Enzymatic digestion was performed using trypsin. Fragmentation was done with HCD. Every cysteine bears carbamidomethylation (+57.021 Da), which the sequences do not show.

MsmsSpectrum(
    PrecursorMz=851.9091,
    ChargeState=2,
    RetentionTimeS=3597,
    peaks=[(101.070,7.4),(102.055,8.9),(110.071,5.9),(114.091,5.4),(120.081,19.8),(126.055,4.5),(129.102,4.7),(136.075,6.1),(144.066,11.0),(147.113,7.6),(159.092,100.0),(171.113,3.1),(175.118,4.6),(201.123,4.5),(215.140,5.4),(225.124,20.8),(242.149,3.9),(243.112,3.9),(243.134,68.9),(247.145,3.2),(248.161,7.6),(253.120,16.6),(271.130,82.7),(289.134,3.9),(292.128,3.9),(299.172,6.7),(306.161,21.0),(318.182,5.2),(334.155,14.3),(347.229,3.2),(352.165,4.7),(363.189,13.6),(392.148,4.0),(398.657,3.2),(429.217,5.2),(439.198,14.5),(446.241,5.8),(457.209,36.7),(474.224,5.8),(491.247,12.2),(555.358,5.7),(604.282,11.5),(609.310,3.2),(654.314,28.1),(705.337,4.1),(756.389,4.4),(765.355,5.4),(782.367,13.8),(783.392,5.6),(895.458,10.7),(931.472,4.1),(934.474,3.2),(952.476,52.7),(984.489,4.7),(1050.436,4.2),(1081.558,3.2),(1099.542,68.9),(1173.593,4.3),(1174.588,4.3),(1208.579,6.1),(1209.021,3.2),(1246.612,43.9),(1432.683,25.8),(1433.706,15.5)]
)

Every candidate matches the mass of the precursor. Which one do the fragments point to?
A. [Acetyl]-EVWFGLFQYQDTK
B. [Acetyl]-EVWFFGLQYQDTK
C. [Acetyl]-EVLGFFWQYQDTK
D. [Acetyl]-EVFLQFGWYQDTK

[Acetyl]-EVWFFGLQYQDTK, candidate B.

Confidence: 99%
Fragment ions: 101.07 (imm Q) | 102.06 (imm E) | 120.08 (imm F) | 129.10 (y1-H2O) | 136.08 (imm Y) | 144.07 (a1) | 147.11 (y1) | 159.09 (imm W) | 171.11 (int. GL) | 242.15 (int. LQ) | 243.13 (a2) | 248.16 (y2) | 253.12 (b2-H2O) | 271.13 (b2) | 292.13 (int. QY) | 299.17 (int. GLQ) | 306.16 (int. WF-CO) | 318.18 (int. FGL) | 334.16 (int. WF) | 352.17 (int. FFG) | 363.19 (y3) | 429.22 (a3) | 439.20 (b3-H2O) | 446.24 (int. FGLQ) | 457.21 (b3) | 474.22 (y4-NH3) | 491.25 (y4) | 604.28 (b4) | 654.31 (y5) | 782.37 (y6) | 895.46 (y7) | 934.47 (y8-H2O) | 952.48 (y8) | 1099.54 (y9) | 1246.61 (y10) | 1432.68 (y11)